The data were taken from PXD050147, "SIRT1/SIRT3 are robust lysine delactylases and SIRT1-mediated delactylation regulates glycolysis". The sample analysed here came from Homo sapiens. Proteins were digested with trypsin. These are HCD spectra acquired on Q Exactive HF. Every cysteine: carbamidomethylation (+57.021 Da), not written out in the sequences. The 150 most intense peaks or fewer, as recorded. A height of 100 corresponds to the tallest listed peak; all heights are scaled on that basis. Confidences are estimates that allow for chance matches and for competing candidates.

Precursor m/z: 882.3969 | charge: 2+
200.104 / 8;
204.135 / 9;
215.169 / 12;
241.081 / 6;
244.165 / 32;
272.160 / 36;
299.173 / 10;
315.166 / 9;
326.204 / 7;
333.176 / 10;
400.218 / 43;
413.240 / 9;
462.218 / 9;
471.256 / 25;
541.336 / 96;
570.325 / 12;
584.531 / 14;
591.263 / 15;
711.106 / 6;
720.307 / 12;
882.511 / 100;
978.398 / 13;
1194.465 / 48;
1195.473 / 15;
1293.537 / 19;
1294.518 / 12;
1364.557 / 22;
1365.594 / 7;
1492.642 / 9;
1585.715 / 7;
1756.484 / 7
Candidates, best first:
  K[Lactyl]AQAVSEEEEEEEGK - 75%
  other - 25%
Fragment ions: 200.104 internal-AQ, 204.135 y_2, 244.165 a_2, 272.160 b_2, 299.173 internal-QAV, 315.166 y_3-H2O, 333.176 y_3, 400.218 b_3, 462.218 y_4, 471.256 b_4, 570.325 b_5, 591.263 y_5, 720.307 y_6, 978.398 y_8, 1194.465 y_10, 1195.473 y_10 M+1, 1293.537 y_11, 1364.557 y_12, 1492.642 y_13